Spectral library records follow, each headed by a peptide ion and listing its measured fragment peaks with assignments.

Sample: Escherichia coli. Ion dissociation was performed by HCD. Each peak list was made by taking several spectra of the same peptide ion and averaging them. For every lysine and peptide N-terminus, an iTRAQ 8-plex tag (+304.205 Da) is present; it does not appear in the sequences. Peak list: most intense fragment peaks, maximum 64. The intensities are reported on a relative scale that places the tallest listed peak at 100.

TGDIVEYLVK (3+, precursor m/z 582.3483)
  102.0557(18) immonium E
  102.1683(3)
  129.1028(4)
  130.0869(2)
  136.0762(100) immonium Y
  139.0871(4)
  141.0935(4)
  141.1028(3)
  143.1003(6)
  145.1006(6)
  145.1102(5)
  147.1092(6)
  149.1170(5)
  153.1087(2)
  159.1044(2)
  161.1109(2)
  163.1113(2)
  166.1022(5)
  175.1200(2)
  185.1654(5)
  201.1246(2) internal DI-28
  201.1838(21)
  203.1844(7)
  205.1910(7)
  215.1216(4)
  219.1941(20)
  221.1948(7)
  223.2017(7)
  229.1190(9) internal DI
  233.1324(4)
  247.1086(2)
  249.1605(7) internal YL-28
  259.0935(4)
  265.1190(6) internal EY-28
  275.6962(2) y2^2+
  277.1557(3) internal YL
  293.1143(3) internal EY
  305.2104(8) whole tag
  332.2023(4)
  346.1990(3)
  361.1995(13)
  388.2476(2)
  395.7340(6)
  406.2573(4) b1
  450.3148(3)
  451.3167(57) y1
  463.2810(2) b2
  481.2740(4)
  549.3835(2)
  550.3857(44) y2
  562.3496(2)
  577.3070(3)
  578.3082(53) b3
  663.4800(9)
  690.3944(3)
  691.3927(44) b4
  790.4613(22) b5
  826.5321(5) y4
  891.5127(3) a6
  918.5027(2)
  919.5043(47) b6
  955.5787(3) y5
  1054.5747(3) a7
  1082.5688(12) b7
Reliability: 99%

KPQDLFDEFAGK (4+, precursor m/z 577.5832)
  101.0715(5) immonium Q
  102.0556(21) immonium E
  103.0548(18)
  104.0533(9)
  129.0663(5) internal AG
  139.0871(11)
  141.0935(8)
  141.1030(6)
  143.1004(13)
  143.1098(4)
  145.1006(11)
  145.1101(11)
  147.1094(13)
  149.1169(11)
  153.1088(7)
  157.0978(4)
  160.0884(5)
  161.1110(6)
  162.0951(24)
  163.1116(4)
  165.1183(5)
  166.1020(9)
  191.1194(39) internal FA-28
  201.1838(41)
  203.1843(15)
  205.1909(17)
  219.1134(4) internal FA
  219.1942(41)
  221.1947(14)
  223.2014(16)
  226.1191(11) internal PQ
  226.1615(4) y1^2+
  244.0932(6) internal QD
  245.0771(11) internal DE
  259.0922(8)
  263.1042(6) internal FD
  290.1538(5)
  305.2102(20) whole tag
  341.1465(26) internal PQD
  355.2604(6)
  368.7570(11)
  369.2581(100) b1^2+
  436.2518(7)
  451.3167(41) y1
  454.2308(8) internal PQDL
  481.8146(9) b3^2+
  507.3369(5)
  508.3382(91) y2
  519.3273(5)
  538.8268(8)
  539.3282(69) b4^2+
  579.3766(39) y3
  581.8736(5)
  595.8702(26) b5^2+
  655.4091(5)
  669.4060(10) b6^2+
  716.3274(13) internal PQDLFD
  726.4331(11) y4
  726.9182(51) b7^2+
  737.5094(31) b1
  777.4416(7)
  791.4405(34) b8^2+
  845.3684(5)
  1148.6243(5)
Reliability: 99%